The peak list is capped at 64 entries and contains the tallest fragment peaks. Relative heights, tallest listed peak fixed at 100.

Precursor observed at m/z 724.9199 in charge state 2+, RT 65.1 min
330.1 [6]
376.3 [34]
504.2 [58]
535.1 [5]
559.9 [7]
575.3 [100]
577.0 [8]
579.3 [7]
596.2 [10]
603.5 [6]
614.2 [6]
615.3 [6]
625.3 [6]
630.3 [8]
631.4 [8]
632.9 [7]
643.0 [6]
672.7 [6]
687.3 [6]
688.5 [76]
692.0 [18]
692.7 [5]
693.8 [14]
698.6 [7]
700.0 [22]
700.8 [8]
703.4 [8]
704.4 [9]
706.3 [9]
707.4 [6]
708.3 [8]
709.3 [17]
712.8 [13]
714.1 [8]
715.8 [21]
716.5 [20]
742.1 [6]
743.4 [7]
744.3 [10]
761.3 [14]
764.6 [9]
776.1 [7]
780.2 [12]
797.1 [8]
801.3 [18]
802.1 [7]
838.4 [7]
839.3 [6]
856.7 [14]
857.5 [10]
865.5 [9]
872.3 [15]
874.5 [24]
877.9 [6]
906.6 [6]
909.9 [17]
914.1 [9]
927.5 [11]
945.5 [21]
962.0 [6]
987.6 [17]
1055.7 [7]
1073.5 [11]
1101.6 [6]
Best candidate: FSLNDALLAQK(+229.16)
How sure: secure
PTMs: a TMT 6/10/11-plex tag on K11; Theoretical neutral mass: 1447.8238 Da; Matched intensity: 52%; Bond coverage: 8 of 10; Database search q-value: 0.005; Protein match: Interferon gamma inducible protein 47 (Ifi47, Q99M59); Measured neutral mass: 1447.825 Da; Residues whose order the peaks leave open: F1-L3
Ions assigned: 575.3 (y3), 688.5 (y4), 504.2 (y2), 376.3 (y1), 874.5 (b8), 715.8 (p-H2O++), 945.5 (b9), 801.3 (y5), 987.6 (y7), 872.3 (y6), 761.3 (b7), 1073.5 (b10), 927.5 (b9-H2O), 744.3 (b7-NH3), 630.3 (b6-H2O), 743.4 (b7-H2O), 1101.6 (y8), 330.1 (b3-H2O)

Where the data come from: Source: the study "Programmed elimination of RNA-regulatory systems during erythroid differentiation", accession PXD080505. Organisms in this study: Homo sapiens and Mus musculus. Sample details: material: sorted blood reticulocytes; method: TMT multiplexed, SPS-MS3 with FAIMS; fraction: BPRP fraction 08. Digestion of the proteins employed trypsin. Note that fragmentation was by CID. Fragment m/z values are accurate only to about 0.5.